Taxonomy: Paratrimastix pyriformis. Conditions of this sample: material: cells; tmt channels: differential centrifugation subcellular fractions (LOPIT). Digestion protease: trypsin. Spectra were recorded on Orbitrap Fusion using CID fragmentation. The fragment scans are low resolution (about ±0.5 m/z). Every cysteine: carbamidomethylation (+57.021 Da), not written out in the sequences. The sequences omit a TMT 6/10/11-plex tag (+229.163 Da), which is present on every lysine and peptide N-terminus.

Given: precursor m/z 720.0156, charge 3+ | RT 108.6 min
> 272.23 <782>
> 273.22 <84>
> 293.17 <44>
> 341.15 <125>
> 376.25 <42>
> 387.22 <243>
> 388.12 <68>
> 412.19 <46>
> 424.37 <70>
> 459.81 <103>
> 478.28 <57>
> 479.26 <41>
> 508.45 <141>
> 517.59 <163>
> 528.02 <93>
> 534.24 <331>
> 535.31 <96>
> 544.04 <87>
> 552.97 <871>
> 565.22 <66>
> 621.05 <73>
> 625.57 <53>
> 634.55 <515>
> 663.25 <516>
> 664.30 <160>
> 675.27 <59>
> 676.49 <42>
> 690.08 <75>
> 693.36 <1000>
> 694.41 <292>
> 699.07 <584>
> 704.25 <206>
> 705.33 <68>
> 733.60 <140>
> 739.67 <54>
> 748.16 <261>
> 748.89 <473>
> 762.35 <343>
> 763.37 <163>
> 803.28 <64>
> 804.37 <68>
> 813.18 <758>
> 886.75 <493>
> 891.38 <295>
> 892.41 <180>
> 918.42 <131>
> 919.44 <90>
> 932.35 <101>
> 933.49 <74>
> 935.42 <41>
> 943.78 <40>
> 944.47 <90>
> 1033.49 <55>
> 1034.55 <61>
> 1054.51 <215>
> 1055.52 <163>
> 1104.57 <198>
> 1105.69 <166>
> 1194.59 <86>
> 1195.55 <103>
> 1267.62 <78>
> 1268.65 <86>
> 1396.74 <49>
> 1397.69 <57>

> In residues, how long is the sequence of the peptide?
17 residues in total.

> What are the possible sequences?
TFSQPGADAYEVEFDPR (firm, 99%)

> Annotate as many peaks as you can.
272.23 (y2); 387.22 (y3); 534.24 (y4); 663.25 (y5); 762.35 (y6); 891.38 (y7); 1054.51 (y8); 528.02 (y8++); 621.05 (y10++); 733.60 (y13++); 478.28 (b2); 565.22 (b3); 693.36 (b4); 918.42 (b7); 459.81 (b7++); 1033.49 (b8); 517.59 (b8++); 1104.57 (b9); 552.97 (b9++); 1267.62 (b10); 634.55 (b10++); 1396.74 (b11); 699.07 (b11++); 748.16 (b12++); 813.18 (b13++); 886.75 (b14++); 675.27 (b4-H2O); 508.45 (b8-H2O++); 544.04 (b9-H2O++); 388.12 (y3 13C); 535.31 (y4 13C); 664.30 (y5 13C); 694.41 (b4 13C); 763.37 (y6 13C); 892.41 (y7 13C); 919.44 (b7 13C); 1055.52 (y8 13C); 1105.69 (b9 13C)

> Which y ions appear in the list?
y2, y3, y4, y5, y6, y7, y8, y10 and y13.

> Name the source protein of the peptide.
HECT E3 ubiquitin ligase (PAPYR_11101, A0ABQ8U8Q8), residues 1594 to 1610.